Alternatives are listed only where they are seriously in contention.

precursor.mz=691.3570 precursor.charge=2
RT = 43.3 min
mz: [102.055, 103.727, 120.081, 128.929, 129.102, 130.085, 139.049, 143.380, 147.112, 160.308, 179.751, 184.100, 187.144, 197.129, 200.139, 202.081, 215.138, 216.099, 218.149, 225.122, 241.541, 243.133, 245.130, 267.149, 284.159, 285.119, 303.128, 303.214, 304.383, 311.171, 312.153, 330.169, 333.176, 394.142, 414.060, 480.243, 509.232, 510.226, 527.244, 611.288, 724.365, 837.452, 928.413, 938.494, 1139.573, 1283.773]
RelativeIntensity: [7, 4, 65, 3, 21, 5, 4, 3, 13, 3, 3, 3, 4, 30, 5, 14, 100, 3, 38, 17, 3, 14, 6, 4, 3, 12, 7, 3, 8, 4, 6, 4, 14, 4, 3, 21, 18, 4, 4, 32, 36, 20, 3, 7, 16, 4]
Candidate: ELSNTILMFDAK
Estimated confidence: 99%
Runners-up: none
Modified residues: none; Chemical formula: C61H100N14O20S; Theoretical neutral mass: 1380.6959 Da; Intensity explained: 81%; Bond coverage: 10 of 11; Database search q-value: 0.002; Precursor neutral mass: 1380.699 Da; Residues the ladder does not order: E1-L2
Identified fragments:
- 147.112: y1
- 218.149: y2
- 333.176: y3
- 480.243: y4
- 611.288: y5
- 724.365: y6
- 837.452: y7
- 938.494: y8
- 1139.573: y10
- 243.133: b2
- 330.169: b3
- 129.102: y1-H2O
- 130.085: y1-NH3
- 200.139: y2-H2O
- 225.122: b2-H2O
- 312.153: b3-H2O
- 527.244: b5-H2O
- 102.055: a1
- 215.138: a2
- 202.081: internal SN
- 216.099: internal NT
- 245.130: internal LM
- 285.119: internal SNT-H2O
- 303.128: internal SNT
- 394.142: internal MFD
- 120.081: Imm-F

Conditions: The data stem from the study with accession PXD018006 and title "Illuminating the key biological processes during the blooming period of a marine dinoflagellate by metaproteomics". Derived from Prorocentrum donghaiense. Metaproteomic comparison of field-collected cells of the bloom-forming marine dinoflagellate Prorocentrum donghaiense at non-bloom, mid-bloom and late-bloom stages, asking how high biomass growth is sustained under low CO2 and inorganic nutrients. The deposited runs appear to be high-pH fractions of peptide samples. Experimental condition: material: cells (field phytoplankton); setting: coastal sea, dinoflagellate bloom area; extract: tryptic peptides, high-pH reversed-phase fraction. The proteins were cleaved with trypsin. Acquisition details: instrument Q Exactive HF, fragmentation HCD.